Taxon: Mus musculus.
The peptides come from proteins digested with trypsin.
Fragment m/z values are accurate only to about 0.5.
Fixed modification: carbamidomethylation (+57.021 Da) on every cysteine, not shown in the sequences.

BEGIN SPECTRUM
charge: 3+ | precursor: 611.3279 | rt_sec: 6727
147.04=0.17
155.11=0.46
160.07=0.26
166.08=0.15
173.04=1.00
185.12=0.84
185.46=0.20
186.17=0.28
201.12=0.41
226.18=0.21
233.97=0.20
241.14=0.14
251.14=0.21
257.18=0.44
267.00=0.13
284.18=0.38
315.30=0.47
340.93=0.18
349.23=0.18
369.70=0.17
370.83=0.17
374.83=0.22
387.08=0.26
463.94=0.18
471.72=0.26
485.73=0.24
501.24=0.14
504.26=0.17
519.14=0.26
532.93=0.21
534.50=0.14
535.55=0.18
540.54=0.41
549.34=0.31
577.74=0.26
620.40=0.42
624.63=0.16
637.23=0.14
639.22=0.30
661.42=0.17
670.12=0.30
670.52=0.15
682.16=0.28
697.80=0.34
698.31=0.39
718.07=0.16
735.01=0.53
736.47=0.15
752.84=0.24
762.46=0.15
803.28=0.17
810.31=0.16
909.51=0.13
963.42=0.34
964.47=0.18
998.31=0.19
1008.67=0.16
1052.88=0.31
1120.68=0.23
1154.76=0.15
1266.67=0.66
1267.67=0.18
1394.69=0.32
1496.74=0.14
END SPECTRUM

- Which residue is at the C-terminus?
  That is arginine (R).

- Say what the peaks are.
  y4 549.34 | y5 +A 620.40 | y8 +DLD 963.42 | y11 +FGV 1266.67 | y12 +K 1394.69 | y12++ 698.31 | y14++ +PQ 810.31 | b5++ 284.18 | b14++ 736.47 | a2 185.12 | b10-H2O++ or y14+++ 540.54 | y8 M+1 964.47 | y11 M+1 1267.67

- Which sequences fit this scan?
  1. VLPQKFGVDLDASTWR 99%